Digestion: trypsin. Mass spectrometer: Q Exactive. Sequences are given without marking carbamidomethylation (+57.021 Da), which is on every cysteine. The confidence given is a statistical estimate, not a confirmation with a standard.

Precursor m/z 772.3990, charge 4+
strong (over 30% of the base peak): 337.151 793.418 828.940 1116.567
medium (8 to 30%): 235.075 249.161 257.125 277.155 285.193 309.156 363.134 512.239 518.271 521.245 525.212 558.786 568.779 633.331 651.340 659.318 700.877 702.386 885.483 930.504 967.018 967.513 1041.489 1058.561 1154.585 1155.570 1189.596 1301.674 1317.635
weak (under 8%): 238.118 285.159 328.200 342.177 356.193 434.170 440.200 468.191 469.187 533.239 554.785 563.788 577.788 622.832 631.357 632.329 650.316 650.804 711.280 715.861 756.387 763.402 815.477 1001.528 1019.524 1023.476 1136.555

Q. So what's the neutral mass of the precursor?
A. 3085.567 Da, obtained as 4 × (m/z − 1.00728).

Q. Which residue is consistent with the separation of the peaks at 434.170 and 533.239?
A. The match is valine (V): gap 99.069, residue mass 99.068.

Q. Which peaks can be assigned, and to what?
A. 235.075 is b2+, 249.161 is internal IY-CO, 257.125 is internal QQ, 277.155 is internal IY, 285.159 is internal GQV, 285.193 is internal VGK, 342.177 is internal GQVG, 356.193 is internal AGQV, 363.134 is b3+, 434.170 is b4+, 512.239 is b10-H2O++, 521.245 is b10++, 533.239 is b5+, 558.786 is y10++, 568.779 is b11-H2O++, 577.788 is b11++, 622.832 is y11++, 633.331 is y5+, 650.316 is b12-H2O++, 650.804 is b12-NH3++, 651.340 is y12++, 659.318 is b12++, 700.877 is y13++, 715.861 is b13++, 756.387 is y14-NH3++, 793.418 is y15++, 828.940 is y16++, 885.483 is y17++, 967.018 is y18++, 967.513 is y18++ 13C, 1019.524 is y9+, 1023.476 is b10-H2O+, 1041.489 is b10+, 1116.567 is y10+, 1136.555 is b11-H2O+, 1154.585 is b11+, 1301.674 is y12+, 1317.635 is b12+

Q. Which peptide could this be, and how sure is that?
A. M(+15.99)SQAVVHNGTIYLAGQVGKPGETVTQQTR (prob. 0.99)
Probably co-isolated: EPGAMGADIAIGSAQR, 2+, precursor 772.38. Ions: 518.271 is y5+, 631.357 is y6+, 815.477 is y8+, 930.504 is y9+, 1058.561 is y11+, 1189.596 is y12+